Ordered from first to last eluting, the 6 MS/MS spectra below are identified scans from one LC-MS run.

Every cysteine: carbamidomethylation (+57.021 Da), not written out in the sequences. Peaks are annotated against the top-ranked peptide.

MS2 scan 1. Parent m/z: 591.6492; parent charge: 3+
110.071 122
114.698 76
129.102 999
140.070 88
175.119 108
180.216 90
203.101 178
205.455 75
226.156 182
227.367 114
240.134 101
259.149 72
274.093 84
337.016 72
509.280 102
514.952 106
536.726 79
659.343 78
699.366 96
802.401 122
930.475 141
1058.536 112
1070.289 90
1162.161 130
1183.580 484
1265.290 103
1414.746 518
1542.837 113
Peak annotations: 175.119 (y1 +R) | 802.401 (y6) | 930.475 (y7 +Q) | 659.343 (y10++ +KMK) | 1414.746 (y11 +P) | 1542.837 (y12 +K) | 514.952 (y12+++) | 699.366 (y11-NH3++) | 203.101 (a2)
ID: TEKPKMKQEEQLQR
Confidence: high, 90%

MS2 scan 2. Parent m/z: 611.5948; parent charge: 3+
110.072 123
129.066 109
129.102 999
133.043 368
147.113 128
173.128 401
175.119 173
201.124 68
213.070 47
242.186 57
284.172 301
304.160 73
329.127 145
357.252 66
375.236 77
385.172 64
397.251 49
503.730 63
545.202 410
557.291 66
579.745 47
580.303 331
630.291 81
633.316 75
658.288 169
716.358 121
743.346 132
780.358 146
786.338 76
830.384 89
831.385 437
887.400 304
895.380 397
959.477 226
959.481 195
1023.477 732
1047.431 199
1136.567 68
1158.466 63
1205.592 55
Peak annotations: 147.113 (y1 +K) | 284.172 (y2 +H) | 397.251 (y3 +I) | 557.291 (y4 +C) | 743.346 (y6 +GE) | 830.384 (y7 +S) | 887.400 (y8 +G) | 1047.431 (y9 +C) | 329.127 (b3 +CPA) | 545.202 (b5 +SE) | 658.288 (b6 +I) | 786.338 (b7 +Q) | 129.102 (y1-H2O) | 1158.466 (y10-NH3) | 579.745 (y10-NH3++) | 133.043 (a1) | 630.291 (a6) | 385.172 (PASE internal) | 110.072 (immonium H)
ID: CPASEIQCGSGECIHK
Confidence: very high, 99%

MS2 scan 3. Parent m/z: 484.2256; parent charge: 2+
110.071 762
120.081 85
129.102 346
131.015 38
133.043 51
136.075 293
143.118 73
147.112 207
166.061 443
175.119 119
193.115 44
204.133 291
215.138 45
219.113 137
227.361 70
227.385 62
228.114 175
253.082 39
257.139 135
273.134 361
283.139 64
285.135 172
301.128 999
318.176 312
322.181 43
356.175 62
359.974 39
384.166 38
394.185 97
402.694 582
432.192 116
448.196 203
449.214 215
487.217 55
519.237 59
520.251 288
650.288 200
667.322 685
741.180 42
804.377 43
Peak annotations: 147.112 (y1 +K) | 204.133 (y2 +G) | 318.176 (y3 +N) | 449.214 (y4 +M) | 520.251 (y5 +A) | 667.322 (y6 +F) | 804.377 (y7 +H) | 402.694 (y7++) | 301.128 (b2 +YH) | 448.196 (b3 +F) | 519.237 (b4 +A) | 129.102 (y1-H2O) | 432.192 (y4-NH3) | 394.185 (y7-NH3++) | 273.134 (a2) | 219.113 (FA internal) | 257.139 (HF-CO internal) | 285.135 (HF internal) | 110.071 (immonium H) | 120.081 (immonium F) | 136.075 (immonium Y)
ID: YHFAMNGK
Confidence: very high, 99%

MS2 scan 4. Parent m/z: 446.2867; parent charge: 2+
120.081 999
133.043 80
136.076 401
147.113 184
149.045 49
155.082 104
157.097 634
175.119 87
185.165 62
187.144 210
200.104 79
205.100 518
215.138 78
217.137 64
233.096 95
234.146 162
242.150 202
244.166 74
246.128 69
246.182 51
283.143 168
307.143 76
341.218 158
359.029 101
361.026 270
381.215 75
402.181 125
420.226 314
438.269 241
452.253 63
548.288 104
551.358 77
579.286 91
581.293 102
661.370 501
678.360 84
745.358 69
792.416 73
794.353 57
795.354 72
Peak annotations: 147.113 (y1 +K) | 244.166 (y2 +P) | 438.269 (y4 +PP) | 242.150 (b3 +AGL) | 341.218 (b4 +V) | 551.358 (b6 +LP)
ID: AGLVLPPPK
Confidence: high, 90%

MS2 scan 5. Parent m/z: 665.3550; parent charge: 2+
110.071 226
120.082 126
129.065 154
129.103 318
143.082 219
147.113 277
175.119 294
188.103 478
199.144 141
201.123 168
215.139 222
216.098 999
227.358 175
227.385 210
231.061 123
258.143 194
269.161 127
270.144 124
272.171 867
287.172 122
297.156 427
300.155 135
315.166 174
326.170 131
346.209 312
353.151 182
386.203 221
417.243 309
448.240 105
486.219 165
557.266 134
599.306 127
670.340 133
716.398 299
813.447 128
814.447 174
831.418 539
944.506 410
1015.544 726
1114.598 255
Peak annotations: 147.113 (y1 +K) | 346.209 (y3 +AQ) | 417.243 (y4 +A) | 716.398 (y7 +ADI) | 831.418 (y8 +D) | 944.506 (y9 +L) | 1015.544 (y10 +A) | 1114.598 (y11 +V) | 216.098 (b2 +NT) | 315.166 (b3 +V) | 386.203 (b4 +A) | 129.103 (y1-H2O) | 258.143 (y2-NH3) | 297.156 (b3-H2O) | 188.103 (a2) | 287.172 (a3) | 143.082 (AA internal) | 201.123 (TV internal) | 300.155 (ALD internal)
ID: NTVALDADIAAQK
Confidence: very high, 99%

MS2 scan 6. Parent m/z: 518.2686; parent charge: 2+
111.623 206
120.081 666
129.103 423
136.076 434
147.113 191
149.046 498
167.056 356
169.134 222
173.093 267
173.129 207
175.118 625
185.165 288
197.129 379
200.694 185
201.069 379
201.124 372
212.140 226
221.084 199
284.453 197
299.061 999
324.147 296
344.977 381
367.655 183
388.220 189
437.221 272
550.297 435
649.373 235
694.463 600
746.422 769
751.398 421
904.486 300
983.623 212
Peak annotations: 175.118 (y1 +R) | 437.221 (y3 +FD) | 550.297 (y4 +I) | 649.373 (y5 +V) | 746.422 (y6 +P) | 904.486 (y8 +SA) | 201.069 (b2-H2O) | 120.081 (immonium F)
ID: MSAPVIFDR
Confidence: very high, 99%

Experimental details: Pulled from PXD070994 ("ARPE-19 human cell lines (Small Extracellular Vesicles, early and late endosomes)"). This sample is of Homo sapiens origin. The study asks how LAMP2A, whose levels decline with aging, affects endosomal maturation, the protein content of endosomes and the exosome pathway in retinal pigment epithelial cells. Wild-type and knockout ARPE-19 cells were compared by label-free proteomics of small extracellular vesicles, early endosomes and late endosomes. The sample: strain: ARPE-19; material: late endosomes; genotype: wild type. Enzymatic digestion was performed using trypsin. Measured on Q Exactive HF.